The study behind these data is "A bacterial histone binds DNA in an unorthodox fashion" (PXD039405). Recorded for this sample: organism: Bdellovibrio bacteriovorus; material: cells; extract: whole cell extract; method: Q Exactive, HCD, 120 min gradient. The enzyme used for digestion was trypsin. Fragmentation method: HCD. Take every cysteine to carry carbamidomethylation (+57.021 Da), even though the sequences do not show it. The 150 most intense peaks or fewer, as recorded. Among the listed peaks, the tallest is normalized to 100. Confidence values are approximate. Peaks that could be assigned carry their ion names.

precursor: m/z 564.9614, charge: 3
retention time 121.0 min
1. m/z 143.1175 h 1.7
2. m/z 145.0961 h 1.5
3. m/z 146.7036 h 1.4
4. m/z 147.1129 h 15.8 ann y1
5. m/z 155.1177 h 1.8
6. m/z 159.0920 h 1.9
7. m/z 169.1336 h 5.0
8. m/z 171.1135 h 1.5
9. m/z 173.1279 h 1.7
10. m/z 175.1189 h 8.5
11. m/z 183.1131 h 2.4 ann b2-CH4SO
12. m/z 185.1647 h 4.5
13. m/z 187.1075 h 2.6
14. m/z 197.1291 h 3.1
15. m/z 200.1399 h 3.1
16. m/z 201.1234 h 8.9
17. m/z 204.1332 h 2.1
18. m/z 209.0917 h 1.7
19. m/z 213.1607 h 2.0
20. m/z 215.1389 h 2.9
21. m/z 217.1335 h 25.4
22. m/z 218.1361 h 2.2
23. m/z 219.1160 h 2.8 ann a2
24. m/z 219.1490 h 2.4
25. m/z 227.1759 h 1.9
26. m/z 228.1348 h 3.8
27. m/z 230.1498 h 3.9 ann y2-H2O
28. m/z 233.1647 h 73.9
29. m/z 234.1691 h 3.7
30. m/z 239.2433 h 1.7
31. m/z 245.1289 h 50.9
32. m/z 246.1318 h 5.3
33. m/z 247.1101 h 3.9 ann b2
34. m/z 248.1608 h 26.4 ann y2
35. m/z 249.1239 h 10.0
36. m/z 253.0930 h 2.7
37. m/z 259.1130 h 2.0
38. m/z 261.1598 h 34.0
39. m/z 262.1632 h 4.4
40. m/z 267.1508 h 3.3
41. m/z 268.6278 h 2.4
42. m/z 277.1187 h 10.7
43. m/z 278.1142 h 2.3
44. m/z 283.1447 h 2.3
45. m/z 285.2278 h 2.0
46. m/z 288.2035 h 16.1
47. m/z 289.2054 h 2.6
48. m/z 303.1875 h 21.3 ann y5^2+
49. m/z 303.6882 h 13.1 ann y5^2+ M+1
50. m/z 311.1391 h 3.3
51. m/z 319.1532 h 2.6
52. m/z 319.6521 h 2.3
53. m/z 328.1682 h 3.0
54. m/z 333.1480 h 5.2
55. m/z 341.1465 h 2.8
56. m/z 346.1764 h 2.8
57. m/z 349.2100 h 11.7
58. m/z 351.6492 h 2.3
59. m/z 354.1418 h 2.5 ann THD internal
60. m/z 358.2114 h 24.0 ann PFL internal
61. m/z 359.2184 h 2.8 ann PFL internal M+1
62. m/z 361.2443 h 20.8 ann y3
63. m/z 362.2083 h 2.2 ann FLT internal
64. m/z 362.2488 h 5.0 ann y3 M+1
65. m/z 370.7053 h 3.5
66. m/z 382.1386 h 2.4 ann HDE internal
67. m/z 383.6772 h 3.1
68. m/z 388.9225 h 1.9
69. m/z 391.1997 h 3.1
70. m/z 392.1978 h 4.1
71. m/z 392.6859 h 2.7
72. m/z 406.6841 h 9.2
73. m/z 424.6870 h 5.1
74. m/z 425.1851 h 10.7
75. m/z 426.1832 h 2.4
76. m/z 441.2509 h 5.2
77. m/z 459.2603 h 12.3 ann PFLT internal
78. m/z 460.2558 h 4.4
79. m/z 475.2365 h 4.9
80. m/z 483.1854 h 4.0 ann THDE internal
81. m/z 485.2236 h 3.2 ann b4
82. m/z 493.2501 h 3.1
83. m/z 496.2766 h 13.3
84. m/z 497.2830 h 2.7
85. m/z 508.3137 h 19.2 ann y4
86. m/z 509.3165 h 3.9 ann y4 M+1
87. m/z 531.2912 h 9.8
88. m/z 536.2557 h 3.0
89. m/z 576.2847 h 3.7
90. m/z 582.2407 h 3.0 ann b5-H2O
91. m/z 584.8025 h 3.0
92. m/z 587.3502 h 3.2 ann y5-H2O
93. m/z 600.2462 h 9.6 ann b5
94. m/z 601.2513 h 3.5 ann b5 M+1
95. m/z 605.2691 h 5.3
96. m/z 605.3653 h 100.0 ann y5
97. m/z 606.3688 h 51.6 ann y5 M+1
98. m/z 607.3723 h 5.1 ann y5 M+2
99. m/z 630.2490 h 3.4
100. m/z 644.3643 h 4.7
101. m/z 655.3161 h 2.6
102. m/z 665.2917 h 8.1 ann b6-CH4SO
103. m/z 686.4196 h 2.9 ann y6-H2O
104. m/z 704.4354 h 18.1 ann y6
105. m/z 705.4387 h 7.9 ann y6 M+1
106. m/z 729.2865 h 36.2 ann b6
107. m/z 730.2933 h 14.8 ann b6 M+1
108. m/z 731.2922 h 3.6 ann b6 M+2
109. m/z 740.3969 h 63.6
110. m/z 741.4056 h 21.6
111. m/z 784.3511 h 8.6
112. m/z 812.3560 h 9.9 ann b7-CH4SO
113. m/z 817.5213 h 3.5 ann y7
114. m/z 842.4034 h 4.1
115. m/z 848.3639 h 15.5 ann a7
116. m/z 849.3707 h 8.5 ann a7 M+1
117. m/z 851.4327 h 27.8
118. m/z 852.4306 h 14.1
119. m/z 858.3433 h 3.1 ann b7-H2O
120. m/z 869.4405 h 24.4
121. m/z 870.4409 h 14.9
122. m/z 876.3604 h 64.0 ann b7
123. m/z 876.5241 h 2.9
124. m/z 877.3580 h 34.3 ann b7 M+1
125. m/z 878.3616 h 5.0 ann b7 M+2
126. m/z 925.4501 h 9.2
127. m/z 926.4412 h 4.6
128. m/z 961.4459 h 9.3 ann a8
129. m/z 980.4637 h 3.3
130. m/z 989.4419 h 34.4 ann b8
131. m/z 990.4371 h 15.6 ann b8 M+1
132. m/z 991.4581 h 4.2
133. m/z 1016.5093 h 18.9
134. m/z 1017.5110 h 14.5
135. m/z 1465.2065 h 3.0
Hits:
1. M(ox)VTHDEFLVPFLTK	very high
PTMs: oxidation on M1
Formula: C79H121N17O22S
Monoisotopic mass: 1691.8593 Da
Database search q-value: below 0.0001
Protein: Aminoglycoside phosphotransferase domain-containing protein (B9G79_17525, A0A1Z3NCQ3)
Taxon: Bdellovibrio bacteriovorus
Precursor neutral mass: 1691.862 Da